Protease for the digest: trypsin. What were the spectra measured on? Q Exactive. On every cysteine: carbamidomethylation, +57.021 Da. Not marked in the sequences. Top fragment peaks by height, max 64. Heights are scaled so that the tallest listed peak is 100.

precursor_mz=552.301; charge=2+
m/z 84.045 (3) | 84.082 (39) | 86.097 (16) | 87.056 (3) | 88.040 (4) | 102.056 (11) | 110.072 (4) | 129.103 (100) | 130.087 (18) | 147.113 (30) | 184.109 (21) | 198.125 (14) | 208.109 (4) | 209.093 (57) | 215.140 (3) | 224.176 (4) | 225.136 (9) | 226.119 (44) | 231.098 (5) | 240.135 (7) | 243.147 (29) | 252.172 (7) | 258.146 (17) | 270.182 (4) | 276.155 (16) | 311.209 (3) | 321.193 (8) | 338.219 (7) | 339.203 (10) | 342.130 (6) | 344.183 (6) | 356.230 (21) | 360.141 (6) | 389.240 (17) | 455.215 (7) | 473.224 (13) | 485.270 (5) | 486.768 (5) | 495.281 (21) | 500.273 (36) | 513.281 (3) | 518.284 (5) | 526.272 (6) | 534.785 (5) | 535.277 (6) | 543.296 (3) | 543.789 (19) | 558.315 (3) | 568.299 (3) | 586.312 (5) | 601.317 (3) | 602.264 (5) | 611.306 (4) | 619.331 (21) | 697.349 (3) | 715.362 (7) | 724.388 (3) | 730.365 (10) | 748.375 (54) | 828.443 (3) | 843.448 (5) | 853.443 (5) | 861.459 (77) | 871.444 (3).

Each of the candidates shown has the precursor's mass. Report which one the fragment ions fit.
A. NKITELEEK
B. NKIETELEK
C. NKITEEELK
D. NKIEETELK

Answer: B (NKIETELEK). b and y ions that find a matching peak: 10 for A, 13 for B, 10 for C and 10 for D.

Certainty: 99%
Interpreted peaks:
84.045  imm. E-H2O
84.082  imm. K-NH3
86.097  imm. L/I
87.056  a1
102.056  imm. E
129.103  y1-H2O
130.087  y1-NH3
147.113  y1
225.136  b2-H2O
226.119  b2-NH3
231.098  internal-ET
243.147  b2
258.146  y2-H2O
276.155  y2
338.219  b3-H2O
339.203  b3-NH3
342.130  internal-ETE-H2O
344.183  internal-IET
356.230  b3
360.141  internal-ETE
389.240  y3
473.224  internal-IETE
485.270  b4
486.768  y8-NH3++
495.281  y8++
500.273  y4-H2O
518.284  y4
543.296  p-H2O++
543.789  p-NH3++
601.317  y5-H2O
619.331  y5
697.349  b6-H2O
715.362  b6
730.365  y6-H2O
748.375  y6
828.443  b7
843.448  y7-H2O
861.459  y7